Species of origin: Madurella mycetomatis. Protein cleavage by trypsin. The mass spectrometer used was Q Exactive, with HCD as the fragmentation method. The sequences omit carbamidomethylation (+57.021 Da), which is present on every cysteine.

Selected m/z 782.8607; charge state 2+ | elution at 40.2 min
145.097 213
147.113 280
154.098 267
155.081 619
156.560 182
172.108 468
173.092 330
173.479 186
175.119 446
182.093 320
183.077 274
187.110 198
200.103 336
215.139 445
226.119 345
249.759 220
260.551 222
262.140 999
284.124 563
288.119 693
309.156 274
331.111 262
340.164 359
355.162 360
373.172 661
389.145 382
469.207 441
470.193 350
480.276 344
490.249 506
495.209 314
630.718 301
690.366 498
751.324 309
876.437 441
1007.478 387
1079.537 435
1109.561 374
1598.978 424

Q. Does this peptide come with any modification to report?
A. No.

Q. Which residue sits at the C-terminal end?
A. Residue: lysine (K).

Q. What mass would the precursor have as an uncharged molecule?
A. 1563.707 Da, obtained as 2 × (m/z − 1.00728).

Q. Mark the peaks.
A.
* 145.097 = int. AT-CO
* 147.113 = y1
* 155.081 = int. AT-H2O
* 172.108 = a2
* 173.092 = int. AT
* 182.093 = b2-H2O
* 183.077 = b2-NH3
* 200.103 = b2
* 262.140 = y2
* 284.124 = b3-NH3
* 288.119 = int. TAD
* 355.162 = b4-NH3
* 373.172 = y3-H2O
* 469.207 = b5-H2O
* 470.193 = b5-NH3
* 490.249 = y4
* 690.366 = y6
* 876.437 = y8
* 1007.478 = y9

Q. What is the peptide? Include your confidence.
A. QATADAMADSLVEDK (near certain)